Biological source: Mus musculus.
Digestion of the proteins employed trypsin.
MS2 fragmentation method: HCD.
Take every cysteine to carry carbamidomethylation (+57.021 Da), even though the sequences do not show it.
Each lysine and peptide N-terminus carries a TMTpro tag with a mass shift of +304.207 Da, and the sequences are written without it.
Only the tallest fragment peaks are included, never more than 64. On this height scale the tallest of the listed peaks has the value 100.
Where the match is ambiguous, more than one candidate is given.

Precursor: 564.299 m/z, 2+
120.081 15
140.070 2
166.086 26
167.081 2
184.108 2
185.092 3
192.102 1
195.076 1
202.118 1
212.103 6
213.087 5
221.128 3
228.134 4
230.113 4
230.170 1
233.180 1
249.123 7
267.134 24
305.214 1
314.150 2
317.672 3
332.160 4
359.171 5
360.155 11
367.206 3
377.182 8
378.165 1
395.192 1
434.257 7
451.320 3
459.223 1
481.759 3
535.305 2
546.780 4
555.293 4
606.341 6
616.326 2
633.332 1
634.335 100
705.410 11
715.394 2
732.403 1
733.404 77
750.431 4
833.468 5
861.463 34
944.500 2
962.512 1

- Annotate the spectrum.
  166.086 = y1 +F | 267.134 = y2 +T | 395.192 = y3 +Q | 434.257 = b1 +E | 634.335 = b3 +EA | 733.404 = b4 +V | 861.463 = b5 +Q | 962.512 = b6 +T | 249.123 = y2-H2O | 377.182 = y3-H2O | 378.165 = y3-NH3 | 616.326 = b3-H2O | 715.394 = b4-H2O | 944.500 = b6-H2O | 535.305 = a2 | 606.341 = a3 | 705.410 = a4 | 833.468 = a5 | 555.293 = precursor-H2O²⁺ | 202.118 = internal QT-CO | 212.103 = internal QT-H2O | 228.134 = internal VQ | 230.113 = internal QT | 120.081 = F immonium | 305.214 = intact tag

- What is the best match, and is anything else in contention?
  EEAVQTF (confidence 98%)